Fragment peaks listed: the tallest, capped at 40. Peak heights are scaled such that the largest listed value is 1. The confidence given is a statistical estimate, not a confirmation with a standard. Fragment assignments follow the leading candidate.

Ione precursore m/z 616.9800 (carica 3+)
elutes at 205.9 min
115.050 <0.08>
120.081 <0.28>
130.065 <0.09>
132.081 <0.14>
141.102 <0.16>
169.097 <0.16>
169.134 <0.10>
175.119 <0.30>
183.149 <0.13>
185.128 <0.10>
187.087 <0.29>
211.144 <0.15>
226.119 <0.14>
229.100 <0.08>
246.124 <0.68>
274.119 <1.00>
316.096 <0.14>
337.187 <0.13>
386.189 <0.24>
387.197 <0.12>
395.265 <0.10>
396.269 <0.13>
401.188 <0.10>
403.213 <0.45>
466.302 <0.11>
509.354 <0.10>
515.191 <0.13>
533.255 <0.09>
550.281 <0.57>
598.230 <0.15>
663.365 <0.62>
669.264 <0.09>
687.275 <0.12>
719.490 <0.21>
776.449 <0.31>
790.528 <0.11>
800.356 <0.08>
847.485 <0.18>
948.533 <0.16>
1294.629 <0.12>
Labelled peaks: 175.12 = y1 | 403.21 = y3 | 550.28 = y4 | 663.37 = y5 | 776.45 = y6 | 847.49 = y7 | 948.53 = y8 | 1294.63 = y11 | 274.12 = b2 | 386.19 = y3-NH3 | 533.26 = y4-NH3 | 246.12 = a2 | 141.10 = PA-CO internal | 169.10 = PA internal | 183.15 = LP-CO internal | 185.13 = AI internal | 211.14 = LP internal | 226.12 = PAG internal | 229.10 = PM internal | 515.19 = PAGC(cam)E internal | 120.08 = immonium F
Rank 1: SWLPAGC(cam)ETAILFPMR
Chance of being right: 0.99
Calculated monoisotopic mass: 1847.9062 Da
Mass error: +6.4 ppm
Protein match: Pentraxin-related protein PTX3 (PTX3, P26022)
Observed mass: 1847.918 Da
Order not shown by the fragments: S1-W2, L3-A5, G6-E8, P14-M15

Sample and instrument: Origin (species): Homo sapiens. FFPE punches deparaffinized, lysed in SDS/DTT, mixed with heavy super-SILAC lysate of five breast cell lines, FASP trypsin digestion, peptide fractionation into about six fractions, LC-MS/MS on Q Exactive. Sample details: material: breast tumour tissue (FFPE) spiked with super-SILAC mix. The peptides result from digestion with trypsin. Fragmentation type: HCD.